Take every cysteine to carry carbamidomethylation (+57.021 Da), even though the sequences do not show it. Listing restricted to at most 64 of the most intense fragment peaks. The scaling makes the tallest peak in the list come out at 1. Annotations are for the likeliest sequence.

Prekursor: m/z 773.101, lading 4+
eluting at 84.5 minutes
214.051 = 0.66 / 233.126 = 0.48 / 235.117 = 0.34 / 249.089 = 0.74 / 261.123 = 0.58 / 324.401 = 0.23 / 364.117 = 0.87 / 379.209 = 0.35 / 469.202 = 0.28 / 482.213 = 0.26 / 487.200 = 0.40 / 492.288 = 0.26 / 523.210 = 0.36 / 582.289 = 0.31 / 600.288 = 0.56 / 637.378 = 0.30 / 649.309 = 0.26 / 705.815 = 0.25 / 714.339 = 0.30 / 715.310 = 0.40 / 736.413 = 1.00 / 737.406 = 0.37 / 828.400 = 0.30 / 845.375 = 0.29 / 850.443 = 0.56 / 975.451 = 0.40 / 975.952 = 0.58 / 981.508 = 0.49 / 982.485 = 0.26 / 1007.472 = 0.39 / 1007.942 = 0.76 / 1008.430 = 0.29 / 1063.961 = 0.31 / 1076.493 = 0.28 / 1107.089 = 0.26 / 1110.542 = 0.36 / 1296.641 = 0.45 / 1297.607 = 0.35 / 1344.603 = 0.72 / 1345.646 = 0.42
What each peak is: 379.209 (y3); 492.288 (y4); 736.413 (y6); 850.443 (y7); 981.508 (y8); 1110.542 (y9); 1007.472 (y16^2); 249.089 (b2); 364.117 (b3); 482.213 (b9^2); 1076.493 (b10); 975.451 (y16-CH4SO^2); 975.952 (y16-CH4SO^2 isotope)
Best hit: TM[Oxidation]DIGGDKELPYFDM[Oxidation]PHEMNPFLGFR (confidence 0.90)
Elemental formula: C138H201N33O42S3
From protein: Phosphoenolpyruvate-protein phosphotransferase (ptsI, A0A0H2ZMY1)
Organism: Streptococcus pneumoniae
Measured neutral mass: 3088.375 Da

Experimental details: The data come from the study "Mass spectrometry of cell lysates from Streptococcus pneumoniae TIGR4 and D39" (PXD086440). The study's record names Streptococcus pneumoniae TIGR4 and Streptococcus pneumoniae D39. Conditions of this sample: strain: TIGR4; genotype: wild type; material: cell lysate; extract: size-exclusion fractions 4-5, >10 kDa, SDS-PAGE band. Digestion of the proteins employed trypsin. Instrument for these spectra: Q Exactive HF.